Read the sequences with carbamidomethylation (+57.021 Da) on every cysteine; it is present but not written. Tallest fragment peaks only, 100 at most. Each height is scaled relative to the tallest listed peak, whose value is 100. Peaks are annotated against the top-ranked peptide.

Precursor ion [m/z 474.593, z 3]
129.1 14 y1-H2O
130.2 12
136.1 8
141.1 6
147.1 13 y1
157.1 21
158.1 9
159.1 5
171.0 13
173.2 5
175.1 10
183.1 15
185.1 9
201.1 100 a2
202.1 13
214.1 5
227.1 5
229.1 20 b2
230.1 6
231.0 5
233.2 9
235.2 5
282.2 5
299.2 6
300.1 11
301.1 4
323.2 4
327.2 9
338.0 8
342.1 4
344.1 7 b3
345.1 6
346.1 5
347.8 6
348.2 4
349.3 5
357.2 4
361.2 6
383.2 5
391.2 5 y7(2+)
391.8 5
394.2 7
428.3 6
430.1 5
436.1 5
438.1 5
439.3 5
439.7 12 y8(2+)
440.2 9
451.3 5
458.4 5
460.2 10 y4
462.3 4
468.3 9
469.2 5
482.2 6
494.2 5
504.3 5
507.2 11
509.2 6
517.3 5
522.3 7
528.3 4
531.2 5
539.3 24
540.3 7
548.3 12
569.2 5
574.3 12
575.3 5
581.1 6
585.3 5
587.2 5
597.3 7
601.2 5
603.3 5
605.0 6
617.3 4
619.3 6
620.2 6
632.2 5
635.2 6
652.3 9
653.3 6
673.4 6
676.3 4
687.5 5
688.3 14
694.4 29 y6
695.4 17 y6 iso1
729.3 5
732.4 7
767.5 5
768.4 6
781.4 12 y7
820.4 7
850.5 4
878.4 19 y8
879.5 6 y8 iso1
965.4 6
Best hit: DLDLSPSPHSLLK
Certainty: 0.99
Mods: none
Calculated mass: 1420.7562 Da
Explained intensity: 31%
Backbone bonds with an ion: 7 of 12
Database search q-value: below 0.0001
Protein match: AB hydrolase-1 domain-containing protein (Tery_1665, Q114Y8)
Protein's organism: Trichodesmium erythraeum
Precursor neutral mass: 1420.757 Da

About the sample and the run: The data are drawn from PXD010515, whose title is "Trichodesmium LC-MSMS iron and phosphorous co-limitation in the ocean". The biological material was derived from Trichodesmium erythraeum IMS101. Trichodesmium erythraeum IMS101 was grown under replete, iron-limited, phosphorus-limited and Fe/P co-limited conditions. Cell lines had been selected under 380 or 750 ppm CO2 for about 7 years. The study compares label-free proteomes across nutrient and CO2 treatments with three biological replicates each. Sample conditions: strain: IMS101. The proteins had been digested by trypsin. MS instrument: Orbitrap Fusion. Fragment masses are of low resolution, good to about 0.5 m/z.